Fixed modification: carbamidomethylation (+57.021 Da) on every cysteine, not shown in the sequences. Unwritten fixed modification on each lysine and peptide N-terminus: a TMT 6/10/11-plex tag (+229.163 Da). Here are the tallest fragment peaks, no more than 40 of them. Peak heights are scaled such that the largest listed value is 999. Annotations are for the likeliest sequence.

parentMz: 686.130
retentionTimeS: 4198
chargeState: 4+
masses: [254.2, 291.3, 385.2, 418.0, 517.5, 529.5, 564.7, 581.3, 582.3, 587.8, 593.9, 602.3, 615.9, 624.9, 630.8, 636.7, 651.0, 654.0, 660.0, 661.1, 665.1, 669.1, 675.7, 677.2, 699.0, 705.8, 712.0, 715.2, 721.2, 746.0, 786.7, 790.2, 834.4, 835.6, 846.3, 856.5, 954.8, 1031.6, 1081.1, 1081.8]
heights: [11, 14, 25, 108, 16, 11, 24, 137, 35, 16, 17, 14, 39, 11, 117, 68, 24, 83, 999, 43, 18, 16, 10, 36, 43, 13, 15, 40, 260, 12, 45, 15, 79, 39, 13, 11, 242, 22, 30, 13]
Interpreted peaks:
y_3 +PLR 385.2
y_5 +PV 581.3
y_8 +PGV 834.4
y_8++ 418.0
b_7++ 654.0
b_14++ 954.8
b_16++ +PG 1031.6
b_17++ +V 1081.1
y_5 isotope 582.3
y_8 isotope 835.6
Proposed peptides:
1. SKPYVSWPSSGGSEPGVPVPLR	90%
Modified residues: only the fixed ones
Chemical formula: C120[13C]8H199N29[15N]2O35
Calculated monoisotopic mass: 2740.4954 Da
Matched intensity: 29%
Bonds covered: 5 of 21
Source protein: Serine/threonine-protein kinase MRCK beta (Cdc42bpb, Q7TT50)
Protein positions: 1637-1658
Taxon: Mus musculus

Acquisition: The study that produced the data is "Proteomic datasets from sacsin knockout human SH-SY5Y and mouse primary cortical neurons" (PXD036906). The specimen is from Mus musculus. The study asks how loss of sacsin, the protein mutated in the inherited cerebellar ataxia ARSACS, causes cellular deficits. Sacsin knockout and wild type human SH-SY5Y cells and mouse primary cortical neurons were profiled by proteome, phosphoproteome, kinome and surfaceome analyses. The single run here is a TMT-multiplexed primary neuron proteome search result that combines both genotypes. The digest was prepared with trypsin. The peptide ions were fragmented by CID. The fragment scans are low resolution (about ±0.5 m/z).